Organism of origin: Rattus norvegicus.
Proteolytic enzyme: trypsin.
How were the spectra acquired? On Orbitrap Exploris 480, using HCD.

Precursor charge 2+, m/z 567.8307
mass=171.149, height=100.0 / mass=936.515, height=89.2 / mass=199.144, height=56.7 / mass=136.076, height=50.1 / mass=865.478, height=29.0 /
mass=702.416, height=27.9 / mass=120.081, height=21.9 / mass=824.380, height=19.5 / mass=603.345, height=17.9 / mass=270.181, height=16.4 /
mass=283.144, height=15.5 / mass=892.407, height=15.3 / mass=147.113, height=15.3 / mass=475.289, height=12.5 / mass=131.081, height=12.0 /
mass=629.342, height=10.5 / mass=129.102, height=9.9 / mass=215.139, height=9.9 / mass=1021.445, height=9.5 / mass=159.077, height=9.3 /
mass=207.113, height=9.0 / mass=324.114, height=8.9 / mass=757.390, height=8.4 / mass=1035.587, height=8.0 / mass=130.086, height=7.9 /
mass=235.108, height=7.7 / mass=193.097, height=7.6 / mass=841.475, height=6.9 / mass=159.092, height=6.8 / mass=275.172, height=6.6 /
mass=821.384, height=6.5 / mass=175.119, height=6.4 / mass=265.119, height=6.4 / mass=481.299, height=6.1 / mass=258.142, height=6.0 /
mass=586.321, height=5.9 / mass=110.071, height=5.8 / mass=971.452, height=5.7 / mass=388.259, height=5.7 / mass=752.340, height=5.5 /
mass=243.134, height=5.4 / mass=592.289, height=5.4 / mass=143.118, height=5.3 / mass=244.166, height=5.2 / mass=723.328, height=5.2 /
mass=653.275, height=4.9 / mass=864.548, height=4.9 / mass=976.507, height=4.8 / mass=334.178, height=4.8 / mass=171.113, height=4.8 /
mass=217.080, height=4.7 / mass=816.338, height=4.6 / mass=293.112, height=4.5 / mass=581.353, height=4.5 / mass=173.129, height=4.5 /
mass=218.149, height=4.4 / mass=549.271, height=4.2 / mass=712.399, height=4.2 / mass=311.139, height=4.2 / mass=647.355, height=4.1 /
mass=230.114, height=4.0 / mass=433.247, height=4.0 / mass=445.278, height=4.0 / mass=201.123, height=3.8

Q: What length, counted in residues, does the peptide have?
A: 10 residues in total.

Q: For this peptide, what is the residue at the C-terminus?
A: K = lysine.

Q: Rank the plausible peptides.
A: VVAYVQSLQK
Confidence in the match: confident

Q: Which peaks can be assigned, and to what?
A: 147.113 y1, 275.172 y2, 388.259 y3, 475.289 y4, 603.345 y5, 702.416 y6, 865.478 y7, 936.515 y8, 1035.587 y9, 199.144 b2, 270.181 b3, 433.247 b4, 129.102 y1-H2O, 130.086 y1-NH3, 258.142 y2-NH3, 586.321 y5-NH3, 171.149 a2, 143.118 int(VA-CO), 171.113 int(VA), 173.129 int(SL-CO), 201.123 int(SL), 207.113 int(AY-CO), 235.108 int(AY), 334.178 int(VAY), 136.076 Imm-Y

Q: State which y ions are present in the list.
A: y1, y2, y3, y4, y5, y6, y7, y8 and y9.